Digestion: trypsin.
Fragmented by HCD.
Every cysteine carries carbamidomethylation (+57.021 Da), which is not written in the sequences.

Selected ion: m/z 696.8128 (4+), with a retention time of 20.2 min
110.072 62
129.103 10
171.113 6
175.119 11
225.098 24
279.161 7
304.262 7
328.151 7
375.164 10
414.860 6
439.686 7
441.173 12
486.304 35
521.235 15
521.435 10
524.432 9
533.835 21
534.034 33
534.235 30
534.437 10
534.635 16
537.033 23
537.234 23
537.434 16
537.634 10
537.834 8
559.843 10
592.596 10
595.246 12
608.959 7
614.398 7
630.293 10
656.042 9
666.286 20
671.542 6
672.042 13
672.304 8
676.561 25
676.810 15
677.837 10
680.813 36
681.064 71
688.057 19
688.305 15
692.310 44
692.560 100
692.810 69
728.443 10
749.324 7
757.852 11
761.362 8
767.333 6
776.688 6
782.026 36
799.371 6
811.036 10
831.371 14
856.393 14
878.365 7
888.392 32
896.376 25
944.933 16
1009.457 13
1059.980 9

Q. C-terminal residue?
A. Arginine, symbol R.

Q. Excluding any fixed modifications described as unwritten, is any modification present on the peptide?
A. Yes, it carries oxidation on M12.

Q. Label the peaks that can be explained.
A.
| m/z | ion |
|---|---|
| 110.072 | imm(H) |
| 175.119 | y1 |
| 225.098 | b2 |
| 375.164 | b8-H2O²⁺ |
| 439.686 | b9-H2O²⁺ |
| 441.173 | b4 |
| 486.304 | y4 |
| 592.596 | y14³⁺ |
| 595.246 | b6 |
| 614.398 | y5 |
| 630.293 | y15³⁺ |
| 666.286 | b7 |
| 677.837 | y11²⁺ |
| 680.813 | p-CH4SO⁴⁺ |
| 681.064 | p-CH4SO⁴⁺ iso1 |
| 692.310 | p-H2O⁴⁺ |
| 692.560 | p-NH3⁴⁺ |
| 692.810 | p-NH3⁴⁺ iso1 |
| 728.443 | y6 |
| 749.324 | b8-H2O |
| 757.852 | y12²⁺ |
| 767.333 | b8 |
| 782.026 | y20³⁺ |
| 799.371 | y13-CH4SO²⁺ |
| 811.036 | y21³⁺ |
| 831.371 | y13²⁺ |
| 856.393 | y14-CH4SO²⁺ |
| 878.365 | b9-H2O |
| 888.392 | y14²⁺ |
| 896.376 | b9 |
| 944.933 | y15²⁺ |
| 1009.457 | b10 |
| 1059.980 | y17²⁺ |

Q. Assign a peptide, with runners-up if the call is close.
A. HSESPGATELNM[Oxidation]CHSNCQNKPTLR - 99%

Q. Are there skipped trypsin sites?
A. Count: 0.

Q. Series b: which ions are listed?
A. b2, b4, b6, b7, b8, b9 and b10.

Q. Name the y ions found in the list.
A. y1, y4, y5, y6, y11, y12, y13, y14, y15, y17, y20 and y21.